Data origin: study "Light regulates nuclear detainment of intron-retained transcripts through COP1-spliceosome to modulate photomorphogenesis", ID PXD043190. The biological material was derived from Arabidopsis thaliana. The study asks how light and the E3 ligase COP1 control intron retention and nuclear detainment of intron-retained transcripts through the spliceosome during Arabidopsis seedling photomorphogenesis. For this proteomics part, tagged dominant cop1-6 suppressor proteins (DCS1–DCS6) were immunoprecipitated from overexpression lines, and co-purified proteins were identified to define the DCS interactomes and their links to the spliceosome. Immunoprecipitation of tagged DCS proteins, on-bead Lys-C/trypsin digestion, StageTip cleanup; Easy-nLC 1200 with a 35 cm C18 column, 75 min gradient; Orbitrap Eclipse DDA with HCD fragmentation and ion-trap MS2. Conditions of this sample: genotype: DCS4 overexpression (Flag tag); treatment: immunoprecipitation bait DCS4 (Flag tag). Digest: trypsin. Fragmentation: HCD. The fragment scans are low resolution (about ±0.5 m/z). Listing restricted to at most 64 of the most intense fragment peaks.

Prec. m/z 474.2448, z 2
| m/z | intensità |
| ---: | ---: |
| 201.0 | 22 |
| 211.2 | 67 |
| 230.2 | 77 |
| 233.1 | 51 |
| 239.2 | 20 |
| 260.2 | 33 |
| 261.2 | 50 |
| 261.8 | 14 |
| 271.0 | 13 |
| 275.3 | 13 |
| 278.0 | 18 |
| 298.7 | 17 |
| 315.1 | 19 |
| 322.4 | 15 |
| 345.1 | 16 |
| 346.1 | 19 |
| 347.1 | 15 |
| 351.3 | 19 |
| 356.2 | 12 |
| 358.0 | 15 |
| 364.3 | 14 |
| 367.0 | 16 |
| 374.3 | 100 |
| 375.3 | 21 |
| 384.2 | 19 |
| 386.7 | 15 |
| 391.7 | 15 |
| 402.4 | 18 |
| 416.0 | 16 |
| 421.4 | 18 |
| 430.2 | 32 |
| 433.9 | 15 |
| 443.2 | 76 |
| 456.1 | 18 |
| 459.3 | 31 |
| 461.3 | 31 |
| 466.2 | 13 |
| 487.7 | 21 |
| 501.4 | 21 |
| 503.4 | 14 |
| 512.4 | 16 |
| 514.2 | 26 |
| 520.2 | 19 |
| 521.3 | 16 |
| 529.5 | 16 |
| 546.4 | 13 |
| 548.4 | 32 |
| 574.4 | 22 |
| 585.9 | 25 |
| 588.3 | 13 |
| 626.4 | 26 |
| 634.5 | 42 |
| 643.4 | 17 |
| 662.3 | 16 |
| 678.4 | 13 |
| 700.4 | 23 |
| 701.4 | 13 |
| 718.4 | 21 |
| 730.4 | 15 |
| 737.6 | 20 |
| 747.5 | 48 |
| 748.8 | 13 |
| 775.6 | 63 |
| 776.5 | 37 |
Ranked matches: {"LPYLSSGGPG": 0.95}
Explained intensity: 30%
Bond coverage: 4 of 9
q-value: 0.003
Neutral mass: 946.475 Da
Ions assigned:
211.2: b2
230.2: y3
356.2: b3-H2O or y5-H2O
374.3: y5 or b3
461.3: y6
574.4: y7 or b5
643.4: b6-H2O
700.4: b7-H2O
701.4: b7-H2O M+1
737.6: y8
775.6: b8
776.5: b8 M+1